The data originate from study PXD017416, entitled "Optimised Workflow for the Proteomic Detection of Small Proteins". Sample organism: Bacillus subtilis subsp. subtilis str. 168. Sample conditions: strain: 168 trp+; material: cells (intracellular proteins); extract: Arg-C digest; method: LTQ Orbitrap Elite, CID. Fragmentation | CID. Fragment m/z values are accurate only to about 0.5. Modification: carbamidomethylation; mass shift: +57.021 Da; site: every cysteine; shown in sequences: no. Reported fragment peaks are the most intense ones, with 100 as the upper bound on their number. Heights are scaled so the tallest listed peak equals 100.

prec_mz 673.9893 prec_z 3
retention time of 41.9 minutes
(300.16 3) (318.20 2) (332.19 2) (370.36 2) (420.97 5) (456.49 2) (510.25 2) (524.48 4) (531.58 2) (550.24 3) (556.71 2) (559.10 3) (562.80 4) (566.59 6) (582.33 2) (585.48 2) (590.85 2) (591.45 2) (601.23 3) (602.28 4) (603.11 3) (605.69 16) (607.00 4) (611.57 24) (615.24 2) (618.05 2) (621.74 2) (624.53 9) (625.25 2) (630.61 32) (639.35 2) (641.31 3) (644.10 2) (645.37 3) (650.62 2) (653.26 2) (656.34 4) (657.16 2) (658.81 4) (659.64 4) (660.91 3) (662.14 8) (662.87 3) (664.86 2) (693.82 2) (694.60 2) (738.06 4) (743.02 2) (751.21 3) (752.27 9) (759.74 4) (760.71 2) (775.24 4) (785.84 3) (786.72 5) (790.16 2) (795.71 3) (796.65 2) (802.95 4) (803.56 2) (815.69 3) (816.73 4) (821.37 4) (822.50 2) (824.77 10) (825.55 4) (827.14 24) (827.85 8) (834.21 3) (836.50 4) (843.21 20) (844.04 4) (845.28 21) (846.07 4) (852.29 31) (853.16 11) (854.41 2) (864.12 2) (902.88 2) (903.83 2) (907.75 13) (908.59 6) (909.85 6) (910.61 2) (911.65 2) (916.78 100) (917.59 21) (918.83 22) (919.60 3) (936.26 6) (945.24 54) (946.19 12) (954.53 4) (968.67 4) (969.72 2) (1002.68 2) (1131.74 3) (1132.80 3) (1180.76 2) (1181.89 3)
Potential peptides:
1. SPFGGGVHTPELHADSLEGL	90%
Modifications: none
Formula: C89H134N24O30
Calculated monoisotopic mass: 2018.9698 Da
Explained intensity: 51%
Cleavages seen: 8 of 19
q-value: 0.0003
Source protein: Pyruvate dehydrogenase E1 component subunit beta (pdhB, P21882)
Protein positions: 117-136
Organism: Bacillus subtilis
Measured neutral mass: 2018.946 Da
Order taken from the database: S1-P2, G4-V7, H8-E11, L12-D15, S16-L17
Fragment assignments: y3-H2O+ (300.16), y3+ (318.20), b3+ (332.19), b7+ (602.28), b18+++ (611.57), b19-H2O+++ (624.53), b19+++ (630.61), b15++ (752.27), b17-H2O++ (843.21), y17++ (845.28), b17++ (852.29), b18-H2O++ (907.75), b18++ (916.78), y18++ (918.83), b19++ (945.24), y9+ (954.53)